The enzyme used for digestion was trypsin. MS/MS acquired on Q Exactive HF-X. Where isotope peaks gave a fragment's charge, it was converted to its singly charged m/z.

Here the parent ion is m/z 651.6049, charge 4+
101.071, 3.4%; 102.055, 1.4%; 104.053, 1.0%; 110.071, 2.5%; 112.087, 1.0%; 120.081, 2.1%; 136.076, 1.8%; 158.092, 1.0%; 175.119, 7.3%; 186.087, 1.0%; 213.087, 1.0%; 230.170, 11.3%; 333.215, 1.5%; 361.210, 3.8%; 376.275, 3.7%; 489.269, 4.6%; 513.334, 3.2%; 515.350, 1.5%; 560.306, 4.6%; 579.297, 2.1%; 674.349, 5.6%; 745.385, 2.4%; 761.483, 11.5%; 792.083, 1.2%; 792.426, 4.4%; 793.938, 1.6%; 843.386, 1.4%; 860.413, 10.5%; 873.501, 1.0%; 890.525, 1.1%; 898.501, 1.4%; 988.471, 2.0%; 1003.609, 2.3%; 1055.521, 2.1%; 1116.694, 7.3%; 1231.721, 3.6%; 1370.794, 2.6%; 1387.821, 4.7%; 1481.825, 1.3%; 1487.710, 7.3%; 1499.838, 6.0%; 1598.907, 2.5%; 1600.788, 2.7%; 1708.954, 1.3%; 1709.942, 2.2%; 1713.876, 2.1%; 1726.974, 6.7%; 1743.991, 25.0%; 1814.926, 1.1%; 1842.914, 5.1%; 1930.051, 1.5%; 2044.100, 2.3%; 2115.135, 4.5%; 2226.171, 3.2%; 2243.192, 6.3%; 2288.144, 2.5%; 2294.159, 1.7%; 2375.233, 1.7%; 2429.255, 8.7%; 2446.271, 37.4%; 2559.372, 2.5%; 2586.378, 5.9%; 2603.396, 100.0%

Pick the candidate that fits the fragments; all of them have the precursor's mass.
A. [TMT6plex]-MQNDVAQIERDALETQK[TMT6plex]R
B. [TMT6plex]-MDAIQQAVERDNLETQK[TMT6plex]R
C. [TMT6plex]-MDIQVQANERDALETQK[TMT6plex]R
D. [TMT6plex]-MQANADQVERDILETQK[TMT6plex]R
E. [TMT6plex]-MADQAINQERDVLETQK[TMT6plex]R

Candidate D.

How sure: 0.99
Peak assignments:
p	2603.396
y12	1743.991
y4	761.483
whole tag	230.170
b6	860.413
y7	1116.694
y1	175.119
b11	1487.710
y12-NH3	1726.974
y17	2243.192
y10-NH3	1499.838
b4	674.349
b14	1842.914
y9	1387.821
b3	560.306
b2	489.269
y16	2115.135
b1	361.210
y8	1231.721
imm. Q	101.071
y17-NH3	2226.171
b12	1600.788
y9-NH3	1370.794
y11-NH3	1598.907
b5	745.385
y15	2044.100
y6	1003.609
b13	1713.876
b7	988.471
y2-NH3	515.350
a1	333.215
y14	1930.051
imm. E	102.055
b6-NH3	843.386
y5	890.525
a14	1814.926
int(AN)	186.087
imm. R-NH3	112.087
imm. M	104.053
y5-NH3	873.501
y1-NH3	158.092